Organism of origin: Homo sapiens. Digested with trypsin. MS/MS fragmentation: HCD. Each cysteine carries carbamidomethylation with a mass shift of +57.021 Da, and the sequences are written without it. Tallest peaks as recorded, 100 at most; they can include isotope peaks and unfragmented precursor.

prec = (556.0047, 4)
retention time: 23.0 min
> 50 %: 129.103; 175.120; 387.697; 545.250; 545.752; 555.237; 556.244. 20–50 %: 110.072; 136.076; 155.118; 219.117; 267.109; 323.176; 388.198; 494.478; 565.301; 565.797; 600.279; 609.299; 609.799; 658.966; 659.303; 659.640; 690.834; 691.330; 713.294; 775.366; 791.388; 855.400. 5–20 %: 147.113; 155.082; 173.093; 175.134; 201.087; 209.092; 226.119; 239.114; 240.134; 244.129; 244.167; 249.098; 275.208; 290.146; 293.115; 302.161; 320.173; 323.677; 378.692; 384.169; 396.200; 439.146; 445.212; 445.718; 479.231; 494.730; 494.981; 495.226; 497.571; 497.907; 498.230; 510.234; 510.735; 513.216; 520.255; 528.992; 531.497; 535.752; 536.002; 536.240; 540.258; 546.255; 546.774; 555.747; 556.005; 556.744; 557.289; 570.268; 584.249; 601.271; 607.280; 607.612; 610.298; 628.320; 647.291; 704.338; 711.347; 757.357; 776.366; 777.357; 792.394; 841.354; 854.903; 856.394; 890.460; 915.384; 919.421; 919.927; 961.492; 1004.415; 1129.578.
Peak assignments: 175.120 = y1 +R | 290.146 = y2 +D | 323.176 = y5^2+ +AQR | 387.697 = y6^2+ +E | 445.212 = y7^2+ +D | 545.250 = y9^2+ +AE | 609.299 = y10^2+ +K | 690.834 = y11^2+ +Y | 854.903 = y14^2+ +AEQ | 570.268 = y14^3+ | 919.421 = y15^2+ +E | 658.966 = y16^3+ +H | 494.478 = y16^4+ | 384.169 = b3 +M(ox)VH | 513.216 = b4 +E | 584.249 = b5 +A | 713.294 = b6 +E | 841.354 = b7 +Q | 1004.415 = b8 +Y | 628.320 = y5-17 | 757.357 = y6-17 | 378.692 = y6-18^2+ | 536.240 = y9-18^2+ | 320.173 = b3-64 | 520.255 = b5-64 | 777.357 = b7-64 | 219.117 = a2 | 556.005 = parent^4+ | 173.093 = internal EA-28 | 201.087 = internal EA | 239.114 = internal HE-28 | 249.098 = internal HE-18 | 267.109 = internal HE | 110.072 = immonium H | 136.076 = immonium Y | 323.677 = y5^2+ M+1 | 388.198 = y6^2+ M+1 | 494.730 = y16^4+ M+1 | 494.981 = y16^4+ M+2 | 545.752 = y9^2+ M+1 | 546.255 = y9^2+ M+2 | 609.799 = y10^2+ M+1 | 610.298 = y10^2+ M+2 | 659.303 = y16^3+ M+1 | 659.640 = y16^3+ M+2 | 855.400 = y14^2+ M+1 | 919.927 = y15^2+ M+1
Hits:
* M(ox)VHEAEQYKAEDEAQRDR | 0.99
PTMs: oxidation on M1
Monoisotopic mass: 2219.9866 Da
Error: +1.4 ppm
Explained intensity: 57%
Bonds covered: 13 of 17
From protein: Heat shock 70 kDa protein 6 (HSPA6, P17066)
Residues: 520-537
Organism: Homo sapiens